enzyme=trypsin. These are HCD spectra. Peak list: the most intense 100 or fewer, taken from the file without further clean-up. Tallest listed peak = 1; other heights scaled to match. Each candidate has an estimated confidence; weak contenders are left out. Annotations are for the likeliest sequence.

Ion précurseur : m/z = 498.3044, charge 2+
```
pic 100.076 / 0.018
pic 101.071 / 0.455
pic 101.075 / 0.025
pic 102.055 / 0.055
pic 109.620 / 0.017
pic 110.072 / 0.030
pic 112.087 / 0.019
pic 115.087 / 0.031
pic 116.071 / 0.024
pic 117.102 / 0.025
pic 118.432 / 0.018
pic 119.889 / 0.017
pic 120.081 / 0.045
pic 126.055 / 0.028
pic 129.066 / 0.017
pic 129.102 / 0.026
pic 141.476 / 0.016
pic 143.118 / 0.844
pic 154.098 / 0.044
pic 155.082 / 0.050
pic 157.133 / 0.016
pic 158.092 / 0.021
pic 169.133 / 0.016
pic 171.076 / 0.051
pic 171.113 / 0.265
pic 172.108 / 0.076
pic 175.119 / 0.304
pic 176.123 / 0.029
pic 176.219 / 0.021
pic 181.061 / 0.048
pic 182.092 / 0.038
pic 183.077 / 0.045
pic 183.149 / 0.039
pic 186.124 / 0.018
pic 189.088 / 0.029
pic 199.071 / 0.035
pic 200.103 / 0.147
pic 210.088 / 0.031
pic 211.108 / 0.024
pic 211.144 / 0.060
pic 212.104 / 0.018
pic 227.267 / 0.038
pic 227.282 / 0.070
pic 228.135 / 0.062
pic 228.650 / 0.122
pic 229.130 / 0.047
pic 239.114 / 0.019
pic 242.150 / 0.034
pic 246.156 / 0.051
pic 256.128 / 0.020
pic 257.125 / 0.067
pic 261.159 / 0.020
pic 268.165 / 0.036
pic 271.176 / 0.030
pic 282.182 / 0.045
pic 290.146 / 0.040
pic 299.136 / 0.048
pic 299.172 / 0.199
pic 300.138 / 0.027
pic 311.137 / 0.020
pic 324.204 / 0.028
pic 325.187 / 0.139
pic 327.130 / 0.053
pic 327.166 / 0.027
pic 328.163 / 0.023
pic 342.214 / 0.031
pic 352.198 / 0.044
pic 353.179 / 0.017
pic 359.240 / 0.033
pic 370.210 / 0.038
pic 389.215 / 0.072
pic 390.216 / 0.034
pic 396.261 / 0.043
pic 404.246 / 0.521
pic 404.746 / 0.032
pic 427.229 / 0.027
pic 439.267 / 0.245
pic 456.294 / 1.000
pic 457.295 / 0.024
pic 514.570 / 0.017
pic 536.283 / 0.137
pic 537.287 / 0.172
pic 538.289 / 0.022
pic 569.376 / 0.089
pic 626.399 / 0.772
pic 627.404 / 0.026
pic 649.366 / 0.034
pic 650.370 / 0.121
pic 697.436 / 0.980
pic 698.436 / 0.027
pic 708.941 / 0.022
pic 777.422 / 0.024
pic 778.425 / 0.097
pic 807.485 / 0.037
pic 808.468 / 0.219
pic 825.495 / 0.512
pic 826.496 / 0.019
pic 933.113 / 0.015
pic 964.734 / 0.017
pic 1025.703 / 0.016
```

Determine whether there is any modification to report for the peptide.
No modifications to list.

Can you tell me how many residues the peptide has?
10 residues.

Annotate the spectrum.
175.119,y(1)+
246.156,y(2)+
359.240,y(3)+
456.294,y(4)+
569.376,y(5)+
626.399,y(6)+
697.436,y(7)+
825.495,y(8)+
171.113,b(2)+
299.172,b(3)+
370.210,b(4)+
427.229,b(5)+
158.092,y(1)-NH3+
229.130,y(2)-NH3+
342.214,y(3)-NH3+
439.267,y(4)-NH3+
808.468,y(8)-NH3+
352.198,b(4)-H2O+
353.179,b(4)-NH3+
143.118,a(2)+
271.176,a(3)+
129.066,internal AG
172.108,internal QA-CO
183.149,internal IP-CO
200.103,internal QA
211.144,internal IP
228.135,internal VQ
242.150,internal AGI
257.125,internal QAG
268.165,internal GIP
282.182,internal PLA
101.071,Imm-Q
112.087,Imm-R-NH3
176.123,y(1)+ M+1
457.295,y(4)+ M+1
627.404,y(6)+ M+1
698.436,y(7)+ M+1
826.496,y(8)+ M+1

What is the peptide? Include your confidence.
AVQAGIPLAR, confident, 99%

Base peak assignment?
m/z: 456.294 | Ion: y(4)+ | Description: the last 4 residues (PLAR), charge 1+